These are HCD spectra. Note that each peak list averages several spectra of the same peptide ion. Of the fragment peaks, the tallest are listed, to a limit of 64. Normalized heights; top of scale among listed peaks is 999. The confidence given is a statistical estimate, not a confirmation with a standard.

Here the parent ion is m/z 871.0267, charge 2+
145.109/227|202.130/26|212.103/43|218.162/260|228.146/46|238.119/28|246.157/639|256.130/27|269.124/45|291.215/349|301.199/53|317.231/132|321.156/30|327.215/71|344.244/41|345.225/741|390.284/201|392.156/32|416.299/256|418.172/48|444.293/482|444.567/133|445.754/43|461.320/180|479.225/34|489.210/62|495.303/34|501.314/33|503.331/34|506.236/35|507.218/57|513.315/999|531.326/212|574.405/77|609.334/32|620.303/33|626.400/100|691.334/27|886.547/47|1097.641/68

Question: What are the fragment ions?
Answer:
ion	m/z
tag ion	145.109
int(PN)	212.103
a1+	218.162
int(PSA-H2O)	238.119
b1+	246.157
int(PSA)	256.130
int(PNG)	269.124
y1+	291.215
a2+	317.231
b2-H2O+	327.215
b2+	345.225
y2+	390.284
a3+	416.299
b3+	444.293
y3+	461.320
a4+	503.331
b4-H2O+	513.315
b4+	531.326
y4+	574.405
b5-H2O+	626.400
y8+	886.547
y10+	1097.641

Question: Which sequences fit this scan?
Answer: (itraq4)-TVVSIPNGPSALAVK(itraq4)
Probability: 99%

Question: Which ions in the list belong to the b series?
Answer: b1, b2, b3 and b4.

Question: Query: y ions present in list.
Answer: y1, y2, y3, y4, y8 and y10.

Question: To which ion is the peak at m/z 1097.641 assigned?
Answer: m/z: 1097.641 | Ion: y10+ | Description: the last 10 residues (PNGPSALAVK), charge 1+